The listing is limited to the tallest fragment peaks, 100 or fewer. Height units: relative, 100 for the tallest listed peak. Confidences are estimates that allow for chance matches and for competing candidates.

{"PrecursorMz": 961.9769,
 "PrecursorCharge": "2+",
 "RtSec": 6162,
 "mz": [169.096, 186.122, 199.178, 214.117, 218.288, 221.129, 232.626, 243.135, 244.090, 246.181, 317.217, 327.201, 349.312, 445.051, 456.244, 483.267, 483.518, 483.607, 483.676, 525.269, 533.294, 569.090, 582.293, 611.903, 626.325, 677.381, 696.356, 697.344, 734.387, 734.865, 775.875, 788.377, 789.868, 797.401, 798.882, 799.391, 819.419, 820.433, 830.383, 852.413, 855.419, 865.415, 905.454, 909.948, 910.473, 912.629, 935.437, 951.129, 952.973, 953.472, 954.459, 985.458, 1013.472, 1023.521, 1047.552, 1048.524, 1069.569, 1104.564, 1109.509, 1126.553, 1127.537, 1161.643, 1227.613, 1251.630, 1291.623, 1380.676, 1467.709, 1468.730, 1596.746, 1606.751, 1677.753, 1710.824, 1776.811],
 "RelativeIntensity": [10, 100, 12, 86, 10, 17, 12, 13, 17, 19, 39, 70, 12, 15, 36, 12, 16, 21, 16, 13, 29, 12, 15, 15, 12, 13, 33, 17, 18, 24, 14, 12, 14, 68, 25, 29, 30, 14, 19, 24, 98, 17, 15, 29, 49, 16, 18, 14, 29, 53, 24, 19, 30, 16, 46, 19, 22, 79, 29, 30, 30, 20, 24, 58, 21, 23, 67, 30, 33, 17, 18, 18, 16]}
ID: NVLESEFGHITYTDAVK
Confidence: almost certain
Mass error: -1.5 ppm
Explained intensity: 65%
Cleavages seen: 14 of 16
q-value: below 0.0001
Taxon: [Clostridium] asparagiforme
Neutral mass: 1921.939 Da
Residues whose order the peaks leave open: N1-V2, T13-D14
Assigned peaks: y(2) (246.181); y(3) (317.217); y(5) (533.294); y(6) (696.356); y(7) (797.401); y(8) (910.473); y(9) (1047.552); y(10) (1104.564); y(11) (1251.630); y(11)^2+ (626.325); y(12) (1380.676); y(13) (1467.709); y(14) (1596.746); y(14)^2+ (798.882); y(15)^2+ (855.419); b(2) (214.117); b(3) (327.201); b(4) (456.244); b(9) (1013.472); b(10) (1126.553); b(11) (1227.613); b(14) (1606.751); b(15) (1677.753); b(16) (1776.811); y(14)-18^2+ (789.868); b(5)-18 (525.269); b(10)-17 (1109.509); b(15)-18^2+ (830.383); a(2) (186.122); parent-18^2+ (952.973); parent-17^2+ (953.472); LE internal (243.135); y(14)^2+ iso1 (799.391)

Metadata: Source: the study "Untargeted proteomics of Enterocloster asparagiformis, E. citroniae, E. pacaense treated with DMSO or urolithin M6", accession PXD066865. Conditions of this sample: material: cell lysate; treatment: vehicle (DMSO); time: 4 h. Protease used: trypsin. MS used: Orbitrap Fusion.